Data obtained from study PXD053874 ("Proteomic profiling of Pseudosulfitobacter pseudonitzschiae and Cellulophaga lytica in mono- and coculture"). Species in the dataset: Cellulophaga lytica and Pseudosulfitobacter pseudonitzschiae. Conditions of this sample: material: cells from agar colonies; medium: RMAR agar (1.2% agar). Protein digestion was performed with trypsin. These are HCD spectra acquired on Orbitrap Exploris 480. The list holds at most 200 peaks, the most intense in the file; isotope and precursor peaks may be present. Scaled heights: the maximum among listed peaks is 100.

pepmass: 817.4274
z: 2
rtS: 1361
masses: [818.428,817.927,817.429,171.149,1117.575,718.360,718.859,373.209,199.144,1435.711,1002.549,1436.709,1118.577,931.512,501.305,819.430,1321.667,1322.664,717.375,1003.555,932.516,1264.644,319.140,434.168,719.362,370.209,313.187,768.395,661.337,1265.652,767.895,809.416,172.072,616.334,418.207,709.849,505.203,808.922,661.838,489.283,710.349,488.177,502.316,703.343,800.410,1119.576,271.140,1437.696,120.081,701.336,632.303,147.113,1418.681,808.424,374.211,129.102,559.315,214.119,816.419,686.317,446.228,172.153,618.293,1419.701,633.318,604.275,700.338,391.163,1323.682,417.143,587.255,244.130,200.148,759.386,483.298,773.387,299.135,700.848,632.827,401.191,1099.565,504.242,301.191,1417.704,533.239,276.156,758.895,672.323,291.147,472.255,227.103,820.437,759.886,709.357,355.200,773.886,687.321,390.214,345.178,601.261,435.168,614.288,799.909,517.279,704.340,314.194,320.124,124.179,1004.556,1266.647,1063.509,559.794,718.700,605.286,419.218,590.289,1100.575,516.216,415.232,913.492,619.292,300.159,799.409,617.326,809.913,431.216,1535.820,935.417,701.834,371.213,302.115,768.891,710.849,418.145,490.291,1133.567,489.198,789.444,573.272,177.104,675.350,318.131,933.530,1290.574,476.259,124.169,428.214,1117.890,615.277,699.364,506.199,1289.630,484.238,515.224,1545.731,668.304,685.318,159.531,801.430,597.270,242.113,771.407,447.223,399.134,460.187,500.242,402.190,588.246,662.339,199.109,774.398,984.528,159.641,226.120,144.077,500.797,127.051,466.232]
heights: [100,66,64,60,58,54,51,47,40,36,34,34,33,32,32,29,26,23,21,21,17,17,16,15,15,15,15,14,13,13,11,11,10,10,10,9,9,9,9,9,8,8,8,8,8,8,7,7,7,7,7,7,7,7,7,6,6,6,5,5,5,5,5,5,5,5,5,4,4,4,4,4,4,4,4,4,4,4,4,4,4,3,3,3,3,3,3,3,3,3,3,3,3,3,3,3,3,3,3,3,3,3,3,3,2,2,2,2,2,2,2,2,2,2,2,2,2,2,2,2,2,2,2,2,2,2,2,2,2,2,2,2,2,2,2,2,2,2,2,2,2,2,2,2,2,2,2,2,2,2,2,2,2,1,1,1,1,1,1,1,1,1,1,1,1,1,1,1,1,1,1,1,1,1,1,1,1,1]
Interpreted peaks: 147.11 is y1 | 276.16 is y2 | 373.21 is y3 | 501.31 is y4 | 616.33 is y5 | 717.38 is y6 | 931.51 is y8 | 1002.55 is y9 | 1117.58 is y10 | 1264.64 is y11 | 632.83 is y11 2+ | 1321.67 is y12 | 661.34 is y12 2+ | 1435.71 is y13 | 718.36 is y13 2+ | 767.90 is y14 2+ | 199.14 is b2 | 313.19 is b3 | 370.21 is b4 | 517.28 is b5 | 632.30 is b6 | 703.34 is b7 | 129.10 is y1-H2O | 355.20 is y3-H2O | 483.30 is y4-H2O | 699.36 is y6-H2O | 800.41 is y7-H2O | 1099.57 is y10-H2O | 1417.70 is y13-H2O | 1418.68 is y13-NH3 | 709.36 is y13-H2O 2+ | 709.85 is y13-NH3 2+ | 759.39 is y14-NH3 2+ | 615.28 is b6-NH3 | 686.32 is b7-NH3 | 171.15 is a2 | 489.28 is a5 | 675.35 is a7 | 808.42 is precursor-H2O 2+ | 817.43 is precursor 2+ | 144.08 is int(NG-CO) | 172.07 is int(NG) | 199.11 is int(PE-CO) | 214.12 is int(VN) | 227.10 is int(PE) | 244.13 is int(DK) | 271.14 is int(VNG) | 300.16 is int(DAI) | 318.13 is int(TTD) | 319.14 is int(NGF) | 320.12 is int(GFD) | 345.18 is int(TDK) | 391.16 is int(GFDA) | 418.21 is int(VNGF) | 431.22 is int(ITTD) | 434.17 is int(NGFD) | 446.23 is int(TTDK) | 447.22 is int(FDAI) | 120.08 is imm. F | 172.15 is a2 iso1 | 200.15 is b2 iso1 | 314.19 is b3 iso1 | 371.21 is b4 iso1 | 374.21 is y3 iso1 | 435.17 is int(NGFD) iso1 | 490.29 is a5 iso1 | 661.84 is y12 2+ iso1 | 662.34 is y12 2+ iso2 | 687.32 is b7-NH3 iso1 | 704.34 is b7 iso1 | 710.35 is y13-NH3 2+ iso1 | 710.85 is y13-NH3 2+ iso2 | 718.86 is y13 2+ iso1 | 719.36 is y13 2+ iso2 | 759.89 is y14-NH3 2+ iso1 | 768.40 is y14 2+ iso1 | 768.89 is y14 2+ iso2 | 808.92 is precursor-H2O 2+ iso1 | 817.93 is precursor 2+ iso1 | 818.43 is precursor 2+ iso2 | 932.52 is y8 iso1 | 1003.56 is y9 iso1 | 1004.56 is y9 iso2 | 1100.58 is y10-H2O iso1 | 1118.58 is y10 iso1 | 1119.58 is y10 iso2 | 1265.65 is y11 iso1 | 1266.65 is y11 iso2 | 1322.66 is y12 iso1 | 1436.71 is y13 iso1
Proposed peptide: VVNGFDAITTDKPEK
ID confidence: near certain
Alternatives: none in contention
Modified residues: none; Chemical formula: C72H116N18O25; Mass error: +2.7 ppm; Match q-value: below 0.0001; Protein match: Large ribosomal subunit protein uL2 (rplB, F0REZ5); Protein positions: 17-31; Protein's organism: Cellulophaga lytica